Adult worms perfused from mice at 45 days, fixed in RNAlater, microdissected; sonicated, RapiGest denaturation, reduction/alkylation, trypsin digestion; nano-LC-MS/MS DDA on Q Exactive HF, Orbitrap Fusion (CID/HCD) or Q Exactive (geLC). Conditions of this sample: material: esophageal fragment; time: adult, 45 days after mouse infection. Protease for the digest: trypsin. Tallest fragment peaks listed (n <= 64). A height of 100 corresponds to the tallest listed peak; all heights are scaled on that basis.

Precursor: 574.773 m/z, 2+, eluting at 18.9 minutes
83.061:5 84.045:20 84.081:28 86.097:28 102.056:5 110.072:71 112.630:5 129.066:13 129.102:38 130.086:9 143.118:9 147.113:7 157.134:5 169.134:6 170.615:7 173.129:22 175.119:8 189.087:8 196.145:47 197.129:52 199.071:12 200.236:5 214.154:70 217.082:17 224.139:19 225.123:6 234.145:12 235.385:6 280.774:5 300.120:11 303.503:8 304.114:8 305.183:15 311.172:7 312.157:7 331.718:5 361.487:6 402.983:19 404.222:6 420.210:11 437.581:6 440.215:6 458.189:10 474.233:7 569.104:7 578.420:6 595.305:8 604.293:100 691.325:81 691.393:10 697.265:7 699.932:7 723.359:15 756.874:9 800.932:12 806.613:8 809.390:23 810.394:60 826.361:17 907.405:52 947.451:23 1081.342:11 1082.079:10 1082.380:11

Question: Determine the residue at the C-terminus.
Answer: Lysine, symbol K.

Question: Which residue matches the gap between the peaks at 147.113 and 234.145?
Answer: Gap: 87.032 | Match: serine (S) | Residue mass: 87.032

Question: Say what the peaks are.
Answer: y1 147.11, y2 234.15, y3 305.18, y4 420.21, y6 604.29, y7 691.33, y9 907.41, y1-H2O 129.10, y1-NH3 130.09, b2-H2O 224.14, b2-NH3 225.12, b3-H2O 311.17, b3-NH3 312.16, b4-H2O 440.22, b8-H2O 826.36, a2 214.15, internal PSD 300.12, internal SES 304.11, internal PSDAS 458.19, immonium E-H2O 84.05, immonium K-NH3 84.08, immonium L/I 86.10, immonium E 102.06

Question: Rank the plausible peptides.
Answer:
1) QISESPSDASK - very strong

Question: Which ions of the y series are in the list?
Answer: y1, y2, y3, y4, y6, y7 and y9.

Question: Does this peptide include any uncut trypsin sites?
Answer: There are none.